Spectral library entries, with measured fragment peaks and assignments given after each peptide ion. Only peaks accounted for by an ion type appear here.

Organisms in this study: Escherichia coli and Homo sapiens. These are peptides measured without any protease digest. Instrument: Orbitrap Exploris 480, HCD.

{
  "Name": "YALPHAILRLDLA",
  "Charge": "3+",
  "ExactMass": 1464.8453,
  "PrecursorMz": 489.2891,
  "peakList": [[110.071, 1193, "immonium H"], [136.076, 10000, "immonium Y"], [183.149, 307, "LP-CO internal"], [185.128, 269, "y(2)-H2O"], [201.124, 337, "LD-CO internal"], [207.112, 1892, "a(2)"], [209.103, 373, "HA internal"], [211.144, 229, "LP internal"], [229.117, 204, "LD internal"], [235.119, 1989, "PH internal"], [291.655, 202, "b(5)++"], [306.157, 252, "PHA internal"], [348.201, 288, "LPH internal"], [419.241, 351, "ALPH internal"], [511.311, 2479, "y(9)++"], [550.832, 592, "y(10)-H2O++"], [559.839, 3184, "y(10)++"], [607.369, 260, "y(11)-H2O++"], [616.383, 317, "y(11)++"], [651.898, 701, "y(12)++"], [682.424, 461, "y(6)-H2O"], [700.438, 1013, "y(6)"], [813.520, 1771, "y(7)"], [884.557, 3848, "y(8)"], [1021.617, 1292, "y(9)"], [1118.664, 745, "y(10)"]]
}
ID confidence: almost certain, 99%

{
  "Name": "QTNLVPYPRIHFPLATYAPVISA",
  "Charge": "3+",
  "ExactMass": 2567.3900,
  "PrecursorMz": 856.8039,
  "peakList": [[110.071, 1488, "immonium H"], [120.081, 2876, "immonium F"], [136.076, 6401, "immonium Y"], [159.077, 941, "y(2)-H2O"], [169.098, 885, "AP internal"], [169.134, 5317, "VP-CO internal"], [173.129, 1835, "IS-CO internal"], [177.087, 10000, "y(2)"], [183.114, 593, "IS-H2O internal"], [197.129, 5801, "VP internal"], [200.140, 609, "NL-CO internal"], [201.124, 4602, "IS internal"], [202.119, 761, "a(2)"], [212.104, 791, "b(2)-H2O"], [213.087, 692, "b(2)-NH3"], [216.097, 672, "TN internal"], [228.135, 869, "NL internal"], [230.114, 2112, "b(2)"], [268.166, 812, "APV internal"], [290.172, 2443, "y(3)"], [310.213, 1726, "LVP internal"], [327.130, 1545, "b(3)-NH3"], [329.184, 737, "TNL internal"], [344.156, 1099, "b(3)"], [397.247, 1169, "PVIS internal"], [429.247, 958, "a(4)"], [439.230, 1123, "b(4)-H2O"], [440.215, 2693, "b(4)-NH3"], [457.241, 3469, "b(4)"], [486.294, 2244, "y(5)"], [528.314, 965, "a(5)"], [538.299, 1683, "b(5)-H2O"], [539.286, 1980, "b(5)-NH3"], [556.310, 3022, "b(5)"], [617.335, 1606, "PLATYA internal"], [725.389, 801, "b(12)-NH3++"], [733.900, 761, "b(12)++"], [830.460, 720, "b(14)-NH3++"], [838.960, 794, "b(14)++"], [865.974, 1400, "b(15)-NH3++"], [874.487, 1641, "b(15)++"], [916.007, 3037, "b(16)-H2O++"], [916.503, 3994, "b(16)-NH3++"], [925.013, 1709, "b(16)++"], [925.514, 2316, "b(16)++ iso1"], [997.543, 2230, "b(17)-H2O++"], [998.037, 3264, "b(17)-NH3++"], [1006.544, 1917, "b(17)++"], [1007.043, 2644, "y(18)++"], [1033.066, 2404, "b(18)-H2O++"], [1033.555, 5391, "b(18)-NH3++"], [1042.066, 7290, "b(18)++"], [1082.084, 668, "b(19)-NH3++"], [1090.590, 1020, "b(19)++"], [1131.616, 1443, "b(20)-NH3++"], [1140.126, 1775, "b(20)++"], [1319.717, 833, "b(11)"], [1449.769, 661, "b(12)-NH3"], [1466.795, 1737, "b(12)"]]
}
ID confidence: almost certain, 99%

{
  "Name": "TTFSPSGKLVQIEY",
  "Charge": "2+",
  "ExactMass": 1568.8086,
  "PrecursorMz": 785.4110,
  "peakList": [[120.081, 10000, "immonium F"], [136.076, 6628, "immonium Y"], [175.107, 3115, "a(2)"], [182.081, 2345, "y(1)"], [185.092, 3201, "b(2)-H2O"], [203.103, 3919, "b(2)"], [293.113, 5919, "y(2)-H2O"], [311.127, 794, "y(2)"], [332.161, 3871, "b(3)-H2O"], [350.172, 896, "b(3)"], [370.210, 1707, "PSGK internal"], [419.191, 1000, "b(4)-H2O"], [437.202, 1394, "b(4)"], [483.295, 954, "PSGKL internal"], [582.363, 2225, "PSGKLV internal"], [891.493, 1379, "a(9)"], [901.480, 1002, "b(9)-H2O"], [919.490, 1447, "b(9)"], [1018.560, 2730, "b(10)"], [1036.574, 849, "y(9)"], [1133.619, 3259, "y(10)"], [1146.613, 2704, "b(11)"], [1220.654, 1106, "y(11)"]]
}
ID confidence: almost certain, 99%

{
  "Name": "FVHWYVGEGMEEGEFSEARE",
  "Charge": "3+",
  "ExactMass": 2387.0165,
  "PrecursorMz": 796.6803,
  "peakList": [[110.071, 5448, "immonium H"], [120.081, 6838, "immonium F"], [130.051, 1763, "y(1)-H2O"], [136.076, 4024, "immonium Y"], [148.061, 3223, "y(1)"], [159.077, 1231, "GE-CO internal"], [159.093, 4560, "immonium W"], [161.075, 1208, "GM-CO internal"], [169.061, 666, "GE-H2O internal"], [187.072, 3828, "GE internal"], [189.069, 1000, "GM internal"], [231.096, 1588, "EE-CO internal"], [241.082, 1278, "EE-H2O internal"], [244.093, 2658, "GEG internal"], [259.095, 1301, "EE internal"], [261.092, 849, "ME internal"], [270.109, 865, "SEA-H2O internal"], [288.119, 1763, "SEA internal"], [296.152, 666, "HW-CO internal"], [298.104, 1174, "EEG-H2O internal"], [304.163, 1107, "y(2)"], [316.115, 886, "EEG internal"], [318.112, 725, "EGM internal"], [322.154, 777, "WY-CO internal"], [324.147, 1112, "HW internal"], [350.150, 702, "WY internal"], [375.199, 3923, "y(3)"], [384.204, 3525, "b(3)"], [487.211, 755, "y(4)-NH3"], [504.244, 2719, "y(4)"], [542.289, 830, "a(4)"], [570.283, 2646, "b(4)"], [586.275, 952, "VHWY internal"], [591.275, 9034, "y(5)"], [705.356, 1125, "a(5)"], [733.347, 3552, "b(5)"], [738.343, 10000, "y(6)"], [804.423, 897, "a(6)"], [832.416, 4212, "b(6)"], [867.385, 2639, "y(7)"], [889.438, 1645, "b(7)"], [906.399, 931, "y(8)-H2O"], [924.407, 9385, "y(8)"], [1018.487, 1838, "b(8)"], [1035.436, 1108, "y(9)-H2O"], [1053.451, 4454, "y(9)"], [1075.501, 4366, "b(9)"], [1164.472, 774, "y(10)-H2O"], [1182.491, 2200, "y(10)"], [1206.548, 1214, "b(10)"], [1335.587, 747, "b(11)"]]
}
ID confidence: almost certain, 99%

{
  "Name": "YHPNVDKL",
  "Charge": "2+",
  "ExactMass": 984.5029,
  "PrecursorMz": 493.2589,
  "peakList": [[110.071, 9073, "immonium H"], [132.102, 1421, "y(1)"], [136.076, 3103, "immonium Y"], [260.197, 1287, "y(2)"], [273.135, 3454, "a(2)"], [301.130, 10000, "b(2)"], [311.172, 1645, "PNV internal"], [343.196, 395, "y(6)++"], [375.223, 675, "y(3)"], [411.725, 667, "y(7)++"], [426.198, 3304, "PNVD internal"], [474.293, 652, "y(4)"], [554.293, 1639, "PNVDK internal"], [588.327, 457, "y(5)"], [611.284, 389, "b(5)"], [667.378, 809, "y(6)-H2O"], [668.361, 657, "y(6)-NH3"], [685.388, 7622, "y(6)"], [726.314, 700, "b(6)"]]
}
ID confidence: almost certain, 99%

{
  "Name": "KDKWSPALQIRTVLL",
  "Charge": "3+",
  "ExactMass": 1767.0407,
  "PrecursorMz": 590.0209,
  "peakList": [[132.102, 6782, "y(1)"], [141.102, 1557, "PA-CO internal"], [157.098, 657, "SP-CO internal"], [159.092, 2762, "immonium W"], [169.097, 2013, "PA internal"], [173.129, 1527, "TV-CO internal"], [183.113, 636, "TV-H2O internal"], [185.093, 705, "SP internal"], [201.124, 1444, "TV internal"], [226.119, 1255, "b(2)-H2O"], [242.151, 751, "LQ internal"], [244.130, 1541, "b(2)"], [245.186, 3842, "y(2)"], [372.227, 1199, "b(3)"], [407.215, 1328, "b(7)++"], [430.210, 593, "DKW internal"], [463.758, 1197, "b(8)++"], [499.303, 1551, "QIRT internal"], [527.791, 613, "b(9)++"], [540.294, 1378, "b(4)-H2O"], [558.307, 1128, "b(4)"], [583.389, 608, "y(5)-H2O"], [601.406, 2108, "y(5)"], [627.325, 1045, "b(5)-H2O"], [645.336, 3013, "b(5)"], [662.378, 909, "b(11)++"], [690.395, 691, "y(12)-NH3++"], [698.908, 1028, "y(12)++"], [703.895, 1706, "b(12)-H2O++"], [704.395, 1777, "b(12)-NH3++"], [712.903, 3003, "b(12)++"], [713.406, 3453, "b(12)++ iso1"], [714.490, 6005, "y(6)"], [753.436, 1580, "b(13)-H2O++"], [753.930, 2253, "b(13)-NH3++"], [762.440, 10000, "b(13)++"], [813.423, 2645, "b(7)"], [818.979, 5114, "b(14)++"], [824.533, 764, "y(7)-H2O"], [825.531, 1813, "y(7)-NH3"], [842.549, 9150, "y(7)"], [926.508, 1536, "b(8)"], [938.589, 776, "y(8)-NH3"], [955.634, 3842, "y(8)"], [1026.668, 1287, "y(9)"], [1054.571, 730, "b(9)"], [1123.711, 733, "y(10)"]]
}
ID confidence: almost certain, 99%